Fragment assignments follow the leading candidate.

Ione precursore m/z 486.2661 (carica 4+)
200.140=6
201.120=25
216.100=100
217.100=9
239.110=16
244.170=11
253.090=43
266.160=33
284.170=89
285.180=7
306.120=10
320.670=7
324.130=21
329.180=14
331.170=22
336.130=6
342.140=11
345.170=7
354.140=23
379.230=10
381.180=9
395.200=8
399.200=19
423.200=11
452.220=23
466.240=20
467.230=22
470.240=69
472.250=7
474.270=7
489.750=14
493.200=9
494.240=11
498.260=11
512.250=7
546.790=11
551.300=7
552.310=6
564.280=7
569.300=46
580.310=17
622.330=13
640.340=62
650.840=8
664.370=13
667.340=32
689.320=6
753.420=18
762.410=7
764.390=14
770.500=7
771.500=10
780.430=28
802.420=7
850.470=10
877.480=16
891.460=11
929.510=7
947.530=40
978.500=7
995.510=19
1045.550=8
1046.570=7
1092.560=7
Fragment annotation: 216.10 b2, 253.09 int(HD), 266.16 y2-H2O, 284.17 y2, 320.67 y6^2, 324.13 int(ADH), 329.18 b3, 336.13 int(THD-H2O), 354.14 int(THD), 379.23 int(PPLA), 399.20 y3, 423.20 int(VADH), 452.22 y4-H2O, 470.24 y4, 474.27 y9^2, 489.75 b9-NH3^2, 498.26 b9^2, 546.79 b10^2, 551.30 y5-H2O, 569.30 y5, 622.33 y6-H2O, 640.34 y6, 650.84 y12^2, 753.42 y7, 850.47 y8, 929.51 y9-H2O, 947.53 y9, 978.50 b9-NH3, 995.51 b9, 1045.55 y10-NH3, 1092.56 b10
First choice: SQLSLLTHDPPLAVADHK
Confidence: firm
Modified residues: none
Chemical formula: C86H140N24O27
Mass error: +1.7 ppm
Matched intensity: 65%
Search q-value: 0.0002
Measured neutral mass: 1941.035 Da
Residues the ladder does not order: S1-Q2, S4-L6, T7-D9, H17-K18

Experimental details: In terms of species, the sample is from Rattus norvegicus. Digestion: trypsin. The mass spectrometer used for acquisition was Q Exactive HF-X.